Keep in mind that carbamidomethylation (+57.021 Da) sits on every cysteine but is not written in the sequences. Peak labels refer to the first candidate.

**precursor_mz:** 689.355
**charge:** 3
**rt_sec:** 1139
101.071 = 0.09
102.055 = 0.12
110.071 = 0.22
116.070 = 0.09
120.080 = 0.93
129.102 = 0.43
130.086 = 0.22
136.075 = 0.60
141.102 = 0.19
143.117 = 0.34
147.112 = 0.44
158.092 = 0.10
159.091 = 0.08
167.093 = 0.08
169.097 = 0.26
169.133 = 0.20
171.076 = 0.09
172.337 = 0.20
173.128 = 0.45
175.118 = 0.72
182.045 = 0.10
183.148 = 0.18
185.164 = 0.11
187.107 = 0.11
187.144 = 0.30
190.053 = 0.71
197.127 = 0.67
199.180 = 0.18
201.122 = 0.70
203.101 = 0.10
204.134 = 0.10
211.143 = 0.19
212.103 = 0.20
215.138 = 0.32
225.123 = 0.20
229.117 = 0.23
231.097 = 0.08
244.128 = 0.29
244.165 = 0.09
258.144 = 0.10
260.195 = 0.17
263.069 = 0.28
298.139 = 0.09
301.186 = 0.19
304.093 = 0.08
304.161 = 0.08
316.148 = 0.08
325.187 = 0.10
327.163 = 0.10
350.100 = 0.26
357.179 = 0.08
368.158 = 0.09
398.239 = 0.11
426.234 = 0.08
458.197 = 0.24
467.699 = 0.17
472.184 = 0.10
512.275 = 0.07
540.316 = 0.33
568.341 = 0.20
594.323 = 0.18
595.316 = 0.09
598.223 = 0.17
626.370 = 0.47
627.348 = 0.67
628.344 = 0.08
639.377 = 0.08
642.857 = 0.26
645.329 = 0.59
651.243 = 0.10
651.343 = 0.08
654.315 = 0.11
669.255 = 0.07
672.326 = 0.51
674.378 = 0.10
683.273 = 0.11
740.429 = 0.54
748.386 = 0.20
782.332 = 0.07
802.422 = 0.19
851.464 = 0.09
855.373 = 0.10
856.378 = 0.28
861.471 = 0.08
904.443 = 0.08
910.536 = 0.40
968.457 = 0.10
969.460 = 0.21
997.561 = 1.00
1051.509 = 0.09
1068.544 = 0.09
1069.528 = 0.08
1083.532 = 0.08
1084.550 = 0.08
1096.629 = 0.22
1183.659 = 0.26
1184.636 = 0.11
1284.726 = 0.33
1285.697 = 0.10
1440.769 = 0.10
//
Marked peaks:
- y1, 147.112
- y2, 260.195
- y4, 540.316
- y5, 627.348
- y6, 740.429
- y8, 910.536
- y9, 997.561
- y10, 1096.629
- y11, 1183.659
- y12, 1284.726
- y12^2, 642.857
- y15^2, 802.422
- b2, 201.122
- b3, 316.148
- b6, 683.273
- b7, 782.332
- y1-H2O, 129.102
- y1-NH3, 130.086
- y18-NH3^2, 968.457
- b3-H2O, 298.139
- a2, 173.128
- internal-VSG, 244.128
- internal-GVT, 258.144
- internal-SDM[Oxidation], 350.100
- imm(H), 110.071
- imm(Y), 136.075
Proposed peptide: ISDM[Oxidation]YGVTSVSGILSHE[Methyl]LK (85%)
Chemical formula: C90H148N22O31S; Monoisotopic mass: 2065.0402 Da; Share of listed intensity explained: 38%; Protein: Proliferation-associated protein A (prlA, Q1ZXG4); Location: 179-197; Measured neutral mass: 2065.043 Da; Residues the ladder does not order: I1-S2, Y5-G6, G12-I13, H16-E17

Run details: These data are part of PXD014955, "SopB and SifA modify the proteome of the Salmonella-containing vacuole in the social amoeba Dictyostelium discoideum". Species in the dataset: Dictyostelium discoideum and Salmonella enterica subsp. enterica serovar Typhimurium str. 14028S. The sample: fraction: gel slice 6. The proteins were cleaved with trypsin. The instrument in this experiment was Q Exactive; ions were fragmented by HCD.